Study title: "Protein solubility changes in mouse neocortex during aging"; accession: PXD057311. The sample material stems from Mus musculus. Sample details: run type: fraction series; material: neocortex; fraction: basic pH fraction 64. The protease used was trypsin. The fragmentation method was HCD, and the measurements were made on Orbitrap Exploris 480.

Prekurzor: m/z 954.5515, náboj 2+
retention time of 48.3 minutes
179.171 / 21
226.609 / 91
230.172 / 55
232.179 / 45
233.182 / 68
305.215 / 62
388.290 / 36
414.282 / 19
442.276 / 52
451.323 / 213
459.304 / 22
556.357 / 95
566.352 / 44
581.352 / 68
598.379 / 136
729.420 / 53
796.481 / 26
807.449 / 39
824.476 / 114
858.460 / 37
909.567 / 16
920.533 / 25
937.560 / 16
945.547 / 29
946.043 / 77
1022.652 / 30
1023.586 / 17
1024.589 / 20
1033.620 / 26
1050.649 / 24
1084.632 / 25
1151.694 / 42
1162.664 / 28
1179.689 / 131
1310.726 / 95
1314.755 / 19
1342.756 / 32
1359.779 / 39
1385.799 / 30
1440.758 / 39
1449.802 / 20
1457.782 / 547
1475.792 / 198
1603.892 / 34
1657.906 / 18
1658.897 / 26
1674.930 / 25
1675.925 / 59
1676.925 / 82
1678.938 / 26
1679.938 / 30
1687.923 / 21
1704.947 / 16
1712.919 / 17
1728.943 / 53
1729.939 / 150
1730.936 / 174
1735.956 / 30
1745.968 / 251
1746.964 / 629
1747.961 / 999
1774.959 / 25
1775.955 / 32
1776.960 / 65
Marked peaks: y1 +K[+304.2071] 451.323, y2 +D 566.352, y3 +Y 729.420, y4 +E 858.460, y6 +LI 1084.632, y8 +PE 1310.726, b1 +[+304.2071]-H 442.276, b2 +R 598.379, b4 +PE 824.476, b5 +L 937.560, b6 +I 1050.649, b7 +E 1179.689, b8 +Y 1342.756, b9 +D 1457.782, y9-NH3 1449.802, b2-NH3 581.352, b4-NH3 807.449, b5-NH3 920.533, b6-NH3 1033.620, b7-NH3 1162.664, b9-NH3 1440.758, a1 414.282, a4 796.481, a5 909.567, a6 1022.652, a7 1151.694, a8 1314.755, p-H2O^2+ 945.547, p-NH3^2+ 946.043, intact tag 305.215
Putative peptide: [+304.2071]-HRPELIEYDK[+304.2071]
Posterior probability: 0.99
Lower-ranked matches: -
Mods: a TMTpro tag on the N-terminus and a TMTpro tag on K10
Calculated monoisotopic mass: 1907.0762 Da
Precursor error: +6.4 ppm
Cleavages seen: 8 of 9
From protein: Alpha-actinin-4 (Actn4, P57780)
Location: 206-215
Protein's organism: Mus musculus
Observed mass: 1907.088 Da
Residues the ladder does not order: P3-E4